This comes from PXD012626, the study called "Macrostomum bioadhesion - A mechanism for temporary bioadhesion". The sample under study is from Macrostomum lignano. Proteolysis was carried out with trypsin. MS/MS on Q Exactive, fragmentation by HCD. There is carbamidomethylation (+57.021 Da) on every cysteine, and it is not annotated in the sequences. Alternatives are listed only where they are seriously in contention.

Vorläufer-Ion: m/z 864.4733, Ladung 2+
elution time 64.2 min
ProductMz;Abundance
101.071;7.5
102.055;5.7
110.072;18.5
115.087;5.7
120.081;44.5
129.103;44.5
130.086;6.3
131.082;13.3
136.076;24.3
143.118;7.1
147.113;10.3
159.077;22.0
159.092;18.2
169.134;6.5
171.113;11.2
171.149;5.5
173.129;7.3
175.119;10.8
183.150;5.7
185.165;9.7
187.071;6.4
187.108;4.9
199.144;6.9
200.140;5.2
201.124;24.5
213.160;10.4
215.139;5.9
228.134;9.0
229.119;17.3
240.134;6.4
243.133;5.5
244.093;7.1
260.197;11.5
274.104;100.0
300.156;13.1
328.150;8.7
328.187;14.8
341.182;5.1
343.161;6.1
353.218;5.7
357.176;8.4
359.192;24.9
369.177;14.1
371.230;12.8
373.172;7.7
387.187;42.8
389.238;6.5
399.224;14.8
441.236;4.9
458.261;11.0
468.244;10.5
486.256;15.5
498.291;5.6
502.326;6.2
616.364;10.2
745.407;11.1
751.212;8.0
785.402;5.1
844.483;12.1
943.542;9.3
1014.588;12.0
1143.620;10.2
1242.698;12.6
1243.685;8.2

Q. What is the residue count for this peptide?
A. 16 residues.

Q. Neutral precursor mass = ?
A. Neutral mass: 1726.932 Da; formula: (m/z − 1.00728) × 2.

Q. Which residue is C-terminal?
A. Lysine, i.e. K.

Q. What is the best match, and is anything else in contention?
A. SADLVVEAVVENLELK 99%

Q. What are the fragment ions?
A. 102.06 imm E, 129.10 y1-H2O, 130.09 y1-NH3, 131.08 a2, 143.12 internal AV-CO, 147.11 y1, 159.08 b2, 171.11 internal AV, 171.15 internal VV-CO, 185.17 internal LV-CO, 187.07 internal AD, 199.14 internal VV, 200.14 internal NL-CO, 201.12 internal DL-CO, 213.16 internal LV, 215.14 internal LE-CO, 228.13 internal NL, 229.12 internal DL, 243.13 internal LE, 244.09 internal EN, 260.20 y2, 274.10 b3, 300.16 internal ADL, 328.19 internal DLV, 343.16 internal VEN, 357.18 internal ENL, 359.19 a4, 369.18 b4-H2O, 371.23 y3-H2O, 387.19 b4, 389.24 y3, 399.22 internal ADLV, 458.26 a5, 468.24 b5-H2O, 486.26 b5, 502.33 y4, 616.36 y5, 745.41 y6, 785.40 b8, 844.48 y7, 943.54 y8, 1014.59 y9, 1143.62 y10, 1242.70 y11

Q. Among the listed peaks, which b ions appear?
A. b2, b3, b4, b5 and b8.